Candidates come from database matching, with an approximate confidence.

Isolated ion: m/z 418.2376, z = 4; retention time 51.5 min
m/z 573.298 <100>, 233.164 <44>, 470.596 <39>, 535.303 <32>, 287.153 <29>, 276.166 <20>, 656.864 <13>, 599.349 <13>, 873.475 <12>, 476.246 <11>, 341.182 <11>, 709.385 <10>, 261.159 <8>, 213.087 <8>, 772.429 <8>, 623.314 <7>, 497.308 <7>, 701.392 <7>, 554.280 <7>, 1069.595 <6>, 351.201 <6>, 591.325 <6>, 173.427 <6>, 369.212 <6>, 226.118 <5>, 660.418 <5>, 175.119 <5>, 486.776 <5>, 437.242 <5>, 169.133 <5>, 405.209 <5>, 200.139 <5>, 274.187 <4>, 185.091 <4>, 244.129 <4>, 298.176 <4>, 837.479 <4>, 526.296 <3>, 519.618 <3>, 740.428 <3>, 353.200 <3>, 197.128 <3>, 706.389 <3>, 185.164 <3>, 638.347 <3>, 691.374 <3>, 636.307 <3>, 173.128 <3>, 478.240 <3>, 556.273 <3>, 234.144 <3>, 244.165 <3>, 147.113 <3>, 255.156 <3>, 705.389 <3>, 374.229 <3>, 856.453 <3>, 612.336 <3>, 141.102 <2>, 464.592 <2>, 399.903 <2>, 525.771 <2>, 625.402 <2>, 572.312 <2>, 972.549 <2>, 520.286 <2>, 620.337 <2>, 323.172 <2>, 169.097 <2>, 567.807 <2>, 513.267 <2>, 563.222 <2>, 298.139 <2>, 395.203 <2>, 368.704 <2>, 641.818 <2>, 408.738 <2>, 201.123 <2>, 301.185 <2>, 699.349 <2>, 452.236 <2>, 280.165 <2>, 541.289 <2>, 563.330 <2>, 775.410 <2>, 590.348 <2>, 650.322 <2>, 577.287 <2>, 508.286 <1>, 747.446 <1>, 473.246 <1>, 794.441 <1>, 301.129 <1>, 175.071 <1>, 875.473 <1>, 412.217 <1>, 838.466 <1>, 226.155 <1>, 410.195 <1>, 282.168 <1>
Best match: IFPDKPVTAKPAETR (confident)
Elemental formula: C76H124N20O22 | Monoisotopic mass: 1668.9199 Da | Precursor error: +0.8 ppm | Intensity explained: 76% | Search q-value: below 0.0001 | Residues whose order the peaks leave open: none
Peak labels: 175.119 = y1, 276.166 = y2, 405.209 = y3, 476.246 = y4, 573.298 = y5, 287.153 = y5 2+, 701.392 = y6, 351.201 = y6 2+, 772.429 = y7, 873.475 = y8, 437.242 = y8 2+, 972.549 = y9, 486.776 = y9 2+, 1069.595 = y10, 535.303 = y10 2+, 599.349 = y11 2+, 399.903 = y11 3+, 656.864 = y12 2+, 705.389 = y13 2+, 470.596 = y13 3+, 353.200 = y13 4+, 519.618 = y14 3+, 261.159 = b2, 556.273 = y5-NH3, 856.453 = y8-NH3, 526.296 = y10-H2O 2+, 590.348 = y11-H2O 2+, 341.182 = b6-NH3 2+, 233.164 = a2, 141.102 = internal PA-CO, 169.097 = internal PA, 169.133 = internal PV-CO, 173.128 = internal VT-CO, 185.091 = internal PD-CO, 197.128 = internal PV, 200.139 = internal AK, 201.123 = internal VT, 213.087 = internal PD, 226.155 = internal KP, 244.129 = internal DK, 280.165 = internal PVT-H2O, 298.139 = internal PAE, 298.176 = internal PVT, 301.185 = internal TAK, 369.212 = internal PVTA, 497.308 = internal PVTAK, 638.347 = internal PDKPVT

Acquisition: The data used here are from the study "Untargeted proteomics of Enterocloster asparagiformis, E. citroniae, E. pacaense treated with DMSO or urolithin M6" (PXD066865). Conditions of this sample: material: cell lysate; treatment: vehicle (DMSO); time: 4 h. Digested with trypsin. Acquisition was done on Orbitrap Fusion.